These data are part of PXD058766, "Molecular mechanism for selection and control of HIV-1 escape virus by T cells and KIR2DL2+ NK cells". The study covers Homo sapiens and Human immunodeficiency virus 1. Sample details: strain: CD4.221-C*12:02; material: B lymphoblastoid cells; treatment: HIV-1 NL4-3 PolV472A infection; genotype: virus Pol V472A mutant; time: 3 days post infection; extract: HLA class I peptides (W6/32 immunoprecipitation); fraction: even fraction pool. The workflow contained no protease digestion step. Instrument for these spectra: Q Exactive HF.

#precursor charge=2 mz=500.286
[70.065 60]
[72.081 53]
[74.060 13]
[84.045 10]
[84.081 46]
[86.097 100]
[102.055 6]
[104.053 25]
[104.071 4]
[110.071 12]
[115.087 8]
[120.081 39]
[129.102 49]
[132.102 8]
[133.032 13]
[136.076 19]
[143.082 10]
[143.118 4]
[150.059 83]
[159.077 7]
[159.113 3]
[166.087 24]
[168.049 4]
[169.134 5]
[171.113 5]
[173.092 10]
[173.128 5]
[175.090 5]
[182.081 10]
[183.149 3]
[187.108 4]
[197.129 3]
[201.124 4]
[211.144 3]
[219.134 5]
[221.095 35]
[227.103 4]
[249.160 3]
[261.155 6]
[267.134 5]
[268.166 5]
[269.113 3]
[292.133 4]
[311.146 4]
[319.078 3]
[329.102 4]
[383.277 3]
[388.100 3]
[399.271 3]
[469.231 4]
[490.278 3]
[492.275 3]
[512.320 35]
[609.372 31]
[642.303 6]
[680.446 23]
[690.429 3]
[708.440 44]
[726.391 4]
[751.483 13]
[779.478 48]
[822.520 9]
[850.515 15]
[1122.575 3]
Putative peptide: RIIEPVAAM (0.99)
Molecular formula: C44H78N12O12S
Calculated monoisotopic mass: 998.5583 Da
Intensity explained: 65%
Bonds covered: 6 of 8
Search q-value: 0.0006
Source protein: Histone-lysine N-methyltransferase 2D (KMT2D, O14686)
Protein's organism: Homo sapiens
Precursor neutral mass: 998.557 Da
Peak labels: immonium P (70.065), immonium V (72.081), immonium E-H2O (84.045), immonium L/I (86.097), immonium E (102.055), immonium M (104.053), internal AA-CO (115.087), internal AA (143.082), internal VA-CO (143.118), y1+ (150.059), internal PV-CO (169.134), internal VA (171.113), internal PV (197.129), y2+ (221.095), internal EP (227.103), internal PVA (268.166), y3+ (292.133), b3+ (383.277), b4+ (512.320), b5+ (609.372), a6+ (680.446), b6-H2O+ (690.429), b6+ (708.440), a7+ (751.483), b7+ (779.478), a8+ (822.520), b8+ (850.515)